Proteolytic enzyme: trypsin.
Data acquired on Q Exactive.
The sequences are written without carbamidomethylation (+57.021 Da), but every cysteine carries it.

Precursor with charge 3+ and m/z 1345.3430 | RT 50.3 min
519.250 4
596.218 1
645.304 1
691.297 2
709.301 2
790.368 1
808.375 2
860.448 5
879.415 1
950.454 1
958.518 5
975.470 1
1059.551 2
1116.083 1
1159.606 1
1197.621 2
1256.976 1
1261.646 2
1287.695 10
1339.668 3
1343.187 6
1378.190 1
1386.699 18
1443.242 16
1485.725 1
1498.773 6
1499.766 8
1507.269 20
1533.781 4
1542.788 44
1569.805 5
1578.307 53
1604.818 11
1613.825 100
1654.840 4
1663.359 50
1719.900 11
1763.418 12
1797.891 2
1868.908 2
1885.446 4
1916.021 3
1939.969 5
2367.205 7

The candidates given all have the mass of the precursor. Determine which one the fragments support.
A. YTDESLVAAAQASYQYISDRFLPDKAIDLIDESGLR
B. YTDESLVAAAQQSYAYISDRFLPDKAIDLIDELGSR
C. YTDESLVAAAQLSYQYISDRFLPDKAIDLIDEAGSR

The answer is C. Count the b and y ions that match: 14 for A, 14 for B and 28 for C.

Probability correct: 99%
Peaks accounted for: y5+ at 519.250; y8+ +LID at 860.448; y9+ +D at 975.470; y11+ +AI at 1159.606; y12+ +K at 1287.695; y14+ +PD at 1499.766; y17+ +RFL at 1916.021; y17++ at 958.518; y19++ +SD at 1059.551; y20++ +I at 1116.083; y21++ +Y at 1197.621; y22++ +Q at 1261.646; y23++ +Y at 1343.187; y24++ +S at 1386.699; y25++ +L at 1443.242; y26++ +Q at 1507.269; y27++ +A at 1542.788; y28++ +A at 1578.307; y29++ +A at 1613.825; y30++ +V at 1663.359; y31++ +L at 1719.900; y32++ +S at 1763.418; y34++ +DE at 1885.446; b5+ at 596.218; b6+ +L at 709.301; b7+ +V at 808.375; b8+ +A at 879.415; b9+ +A at 950.454; y24-NH3++ at 1378.190; y26-NH3++ at 1498.773; y27-H2O++ at 1533.781; y28-NH3++ at 1569.805; y29-H2O++ at 1604.818; y30-NH3++ at 1654.840; b6-H2O+ at 691.297; b7-H2O+ at 790.368; precursor-NH3+++ at 1339.668